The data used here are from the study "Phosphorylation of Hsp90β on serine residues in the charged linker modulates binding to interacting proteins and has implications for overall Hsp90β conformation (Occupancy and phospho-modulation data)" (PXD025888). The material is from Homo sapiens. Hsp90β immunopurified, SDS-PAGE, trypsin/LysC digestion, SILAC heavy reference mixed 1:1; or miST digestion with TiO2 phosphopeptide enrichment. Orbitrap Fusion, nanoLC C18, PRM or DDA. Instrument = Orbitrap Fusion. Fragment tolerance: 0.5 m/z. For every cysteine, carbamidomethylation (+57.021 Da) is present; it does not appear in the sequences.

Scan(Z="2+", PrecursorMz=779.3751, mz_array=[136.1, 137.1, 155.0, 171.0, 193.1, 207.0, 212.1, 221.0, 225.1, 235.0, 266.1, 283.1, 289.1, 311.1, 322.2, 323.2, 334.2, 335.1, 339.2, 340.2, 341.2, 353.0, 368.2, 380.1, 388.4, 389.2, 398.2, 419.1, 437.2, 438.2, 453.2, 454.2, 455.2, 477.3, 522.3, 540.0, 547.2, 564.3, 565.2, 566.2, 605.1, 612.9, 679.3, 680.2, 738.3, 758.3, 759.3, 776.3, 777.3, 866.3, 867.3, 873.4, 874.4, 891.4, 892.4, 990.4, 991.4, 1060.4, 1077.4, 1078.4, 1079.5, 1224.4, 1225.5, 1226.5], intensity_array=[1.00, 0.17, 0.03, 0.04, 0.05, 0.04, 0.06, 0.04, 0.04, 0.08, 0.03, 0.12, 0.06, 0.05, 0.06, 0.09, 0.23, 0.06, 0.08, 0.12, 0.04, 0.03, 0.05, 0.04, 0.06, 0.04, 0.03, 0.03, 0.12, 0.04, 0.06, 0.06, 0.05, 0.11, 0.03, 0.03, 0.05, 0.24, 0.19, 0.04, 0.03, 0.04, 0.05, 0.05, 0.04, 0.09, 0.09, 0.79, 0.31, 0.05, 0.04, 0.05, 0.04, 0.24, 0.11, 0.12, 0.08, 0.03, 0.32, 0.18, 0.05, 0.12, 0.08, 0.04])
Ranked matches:
#1 LGYFSVDPDSHQGK[Label:13C(6)15N(2)] - firm
Monoisotopic mass: 1556.7351 Da
Intensity explained: 71%
Protein match: Glutamine--tRNA ligase (QARS1, P47897)
Taxon: Homo sapiens
Precursor neutral mass: 1556.736 Da
Residues the ladder does not order: L1-G2
Explained peaks:
| m/z | ion |
|---|---|
| 136.1 | imm Y |
| 776.3 | y7 |
| 1077.4 | y10 |
| 777.3 | y7 13C |
| 891.4 | y8 |
| 564.3 | y5 |
| 334.2 | b3 |
| 1078.4 | y10 13C |
| 1224.4 | y11 |
| 990.4 | y9 |
| 340.2 | y3 |
| 437.2 | y8-H2O²⁺ |
| 892.4 | y8 13C |
| 477.3 | y4 |
| 759.3 | y7-NH3 |
| 323.2 | y3-NH3 |
| 758.3 | y7-H2O |
| 991.4 | y9 13C |
| 1225.5 | y11 13C |
| 322.2 | y3-H2O |
| 453.2 | a4 |
| 212.1 | y2 |
| 679.3 | y6 |
| 547.2 | y5-NH3 |
| 873.4 | y8-H2O |
| 171.0 | b2 |
| 612.9 | y11²⁺ |
| 155.0 | y1 |
| 1060.4 | y10-NH3 |